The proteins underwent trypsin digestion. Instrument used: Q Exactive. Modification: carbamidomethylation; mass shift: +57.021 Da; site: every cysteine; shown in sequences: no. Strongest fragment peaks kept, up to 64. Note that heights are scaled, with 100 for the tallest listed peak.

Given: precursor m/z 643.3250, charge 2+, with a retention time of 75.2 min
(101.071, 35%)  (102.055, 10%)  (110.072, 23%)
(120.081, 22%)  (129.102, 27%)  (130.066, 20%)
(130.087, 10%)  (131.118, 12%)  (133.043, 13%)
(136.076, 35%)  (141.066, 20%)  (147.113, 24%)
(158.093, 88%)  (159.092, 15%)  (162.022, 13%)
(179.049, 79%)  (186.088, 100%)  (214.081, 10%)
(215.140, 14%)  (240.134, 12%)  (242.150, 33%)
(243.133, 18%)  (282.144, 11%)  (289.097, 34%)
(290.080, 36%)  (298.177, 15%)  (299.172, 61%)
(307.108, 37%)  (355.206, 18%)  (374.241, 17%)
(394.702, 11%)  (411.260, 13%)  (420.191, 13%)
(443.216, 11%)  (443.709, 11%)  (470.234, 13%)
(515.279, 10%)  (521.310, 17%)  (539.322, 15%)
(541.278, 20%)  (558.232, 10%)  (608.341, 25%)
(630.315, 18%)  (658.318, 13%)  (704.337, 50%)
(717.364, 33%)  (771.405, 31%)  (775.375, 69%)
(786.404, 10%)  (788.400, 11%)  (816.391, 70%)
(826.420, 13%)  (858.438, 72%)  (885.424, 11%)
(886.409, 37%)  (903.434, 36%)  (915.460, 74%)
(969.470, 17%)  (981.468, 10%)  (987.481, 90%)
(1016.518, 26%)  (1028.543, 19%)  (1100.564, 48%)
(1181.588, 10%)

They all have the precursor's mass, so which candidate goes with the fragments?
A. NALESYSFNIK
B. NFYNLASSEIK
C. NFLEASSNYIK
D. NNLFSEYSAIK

Best fit: A

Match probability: 99%
Fragment annotation: 147.113 is y1 | 374.241 is y3 | 521.310 is y4 | 608.341 is y5 | 771.405 is y6 | 858.438 is y7 | 987.481 is y8 | 1100.564 is y9 | 186.088 is b2 | 299.172 is b3 | 129.102 is y1-H2O | 130.087 is y1-NH3 | 969.470 is y8-H2O | 282.144 is b3-NH3 | 158.093 is a2 | 102.055 is Imm-E | 120.081 is Imm-F | 136.076 is Imm-Y